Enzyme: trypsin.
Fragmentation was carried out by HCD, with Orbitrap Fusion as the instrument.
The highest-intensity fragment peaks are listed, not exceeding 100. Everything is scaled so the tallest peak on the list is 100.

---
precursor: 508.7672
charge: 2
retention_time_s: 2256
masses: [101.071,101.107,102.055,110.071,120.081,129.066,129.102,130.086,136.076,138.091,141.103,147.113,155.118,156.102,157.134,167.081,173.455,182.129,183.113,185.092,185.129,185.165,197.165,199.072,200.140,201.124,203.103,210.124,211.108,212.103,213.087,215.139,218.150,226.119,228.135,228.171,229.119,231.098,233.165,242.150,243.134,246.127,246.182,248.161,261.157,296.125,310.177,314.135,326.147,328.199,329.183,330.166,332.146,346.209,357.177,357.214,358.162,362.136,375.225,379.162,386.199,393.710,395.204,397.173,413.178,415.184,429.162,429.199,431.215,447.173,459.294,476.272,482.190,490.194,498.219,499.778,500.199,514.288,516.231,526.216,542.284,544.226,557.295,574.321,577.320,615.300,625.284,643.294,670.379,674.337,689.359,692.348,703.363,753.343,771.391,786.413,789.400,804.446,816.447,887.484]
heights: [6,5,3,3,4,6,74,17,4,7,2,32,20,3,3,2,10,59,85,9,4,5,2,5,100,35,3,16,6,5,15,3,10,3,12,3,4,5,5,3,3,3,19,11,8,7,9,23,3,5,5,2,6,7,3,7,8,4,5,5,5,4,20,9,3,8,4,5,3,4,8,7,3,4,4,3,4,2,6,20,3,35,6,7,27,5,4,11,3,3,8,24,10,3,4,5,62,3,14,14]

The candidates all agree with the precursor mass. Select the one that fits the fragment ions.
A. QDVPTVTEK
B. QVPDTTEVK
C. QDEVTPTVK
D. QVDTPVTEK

The answer is B.

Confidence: 99%
Assignments:
a1	101.071
immonium K	101.107
immonium E	102.055
y1-H2O	129.102
y1-NH3	130.086
y1	147.113
a2	200.140
b2-H2O	210.124
b2-NH3	211.108
b2	228.135
y2-H2O	228.171
y2	246.182
int(PDT-H2O)	296.125
int(PDT)	314.135
int(TEV)	330.166
int(TTE)	332.146
y3-H2O	357.214
y3	375.225
y7-H2O++	386.199
y7++	395.204
int(PDTT)	415.184
int(TTEV)	431.215
int(DTTE)	447.173
y4	476.272
int(PDTTE)	544.226
y5	577.320
b6-NH3	625.284
int(PDTTEV)	643.294
y6-H2O	674.337
y6	692.348
b7-H2O	753.343
y7-H2O	771.391
y7	789.400
Apparently also in the isolation window: KALEDLQAK [z=2] - y2 218.150, y3 346.209, y4 459.294, b5 557.295, y5 574.321, b6 670.379, y6 703.363, y7 816.447, y8 887.484